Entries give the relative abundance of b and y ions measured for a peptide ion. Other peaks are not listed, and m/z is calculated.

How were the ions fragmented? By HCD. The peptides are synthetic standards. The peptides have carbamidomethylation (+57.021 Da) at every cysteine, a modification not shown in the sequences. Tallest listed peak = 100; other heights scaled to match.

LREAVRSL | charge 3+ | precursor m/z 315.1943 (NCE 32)
(132.102;30) y1,
(200.121;7) b3²⁺,
(219.134;14) y2,
(270.192;49) b2,
(363.224;20) b6²⁺,
(375.235;100) y3,
(399.235;56) b3,
(406.741;16) b7²⁺,
(415.746;45) y7²⁺,
(470.272;30) b4,
(474.303;72) y4,
(545.341;14) y5,
(569.341;5) b5,
(674.383;10) y6

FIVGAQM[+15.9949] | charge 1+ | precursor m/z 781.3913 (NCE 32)
(166.053;65) y1,
(261.160;61) b2,
(294.112;100) y2,
(360.228;11) b3,
(365.149;23) y3,
(417.250;14) b4,
(422.170;34) y4,
(488.287;19) b5,
(521.239;59) y5

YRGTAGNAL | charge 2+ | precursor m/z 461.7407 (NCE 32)
(132.102;33) y1,
(203.139;15) y2,
(303.653;2) b6²⁺,
(320.172;4) b2,
(360.675;3) b7²⁺,
(396.193;11) b8²⁺,
(478.241;6) b4,
(549.278;18) b5,
(606.299;27) b6,
(720.342;100) b7,
(791.379;27) b8

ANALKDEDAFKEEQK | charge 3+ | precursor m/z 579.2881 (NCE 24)
(147.113;21) y1,
(186.087;47) b2,
(257.124;43) b3,
(275.171;48) y2,
(331.179;9) y5²⁺,
(370.208;14) b4,
(404.214;6) y3,
(404.714;21) y6²⁺,
(429.204;3) b8²⁺,
(440.232;96) y7²⁺,
(464.722;5) b9²⁺,
(497.746;24) y8²⁺,
(498.303;2) b5,
(533.257;26) y4,
(538.256;2) b10²⁺,
(562.267;28) y9²⁺,
(602.304;2) b11²⁺,
(613.330;17) b6,
(619.780;47) y10²⁺,
(661.352;23) y5,
(666.825;16) b12²⁺,
(683.828;81) y11²⁺,
(731.346;100) b13²⁺,
(740.370;69) y12²⁺,
(742.373;11) b7,
(775.888;92) y13²⁺,
(795.376;24) b14²⁺,
(808.420;12) y6,
(832.910;9) y14²⁺,
(857.400;47) b8,
(879.457;3) y7,
(928.437;18) b9,
(994.484;2) y8,
(1075.505;14) b10,
(1238.554;2) y10

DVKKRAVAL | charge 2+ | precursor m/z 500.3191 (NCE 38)
(132.102;24) y1,
(203.139;23) y2,
(215.103;8) b2,
(349.719;5) b6²⁺,
(393.271;40) y7²⁺,
(399.253;13) b7²⁺,
(434.772;8) b8²⁺,
(442.806;25) y8²⁺,
(471.293;2) b4,
(529.346;27) y5,
(627.394;4) b5,
(657.441;100) y6,
(698.431;7) b6,
(785.536;98) y7,
(797.499;11) b7,
(868.536;7) b8

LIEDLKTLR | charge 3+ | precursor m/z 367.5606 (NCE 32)
(175.119;45) y1,
(227.175;7) b2,
(259.176;7) y4²⁺,
(288.203;17) y2,
(315.719;23) y5²⁺,
(373.232;14) y6²⁺,
(389.251;100) y3,
(437.753;21) y7²⁺,
(471.245;2) b4,
(494.295;12) y8²⁺,
(517.346;73) y4,
(630.430;38) y5,
(745.457;47) y6,
(874.499;33) y7

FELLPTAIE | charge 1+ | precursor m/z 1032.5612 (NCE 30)
(261.145;5) y2,
(277.118;86) b2,
(332.182;6) y3,
(390.202;69) b3,
(503.286;6) b4,
(530.282;100) y5,
(643.366;10) y6,
(772.424;13) b7

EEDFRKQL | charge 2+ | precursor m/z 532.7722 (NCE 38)
(132.102;20) y1,
(259.092;11) b2,
(260.160;7) y2,
(346.216;21) y5²⁺,
(374.119;4) b3,
(388.255;8) y3,
(403.196;19) b6²⁺,
(403.730;10) y6²⁺,
(467.225;50) b7²⁺,
(468.251;7) y7²⁺,
(544.357;25) y4,
(677.289;11) b5,
(691.425;79) y5,
(805.384;33) b6,
(806.452;100) y6,
(933.442;16) b7,
(935.495;25) y7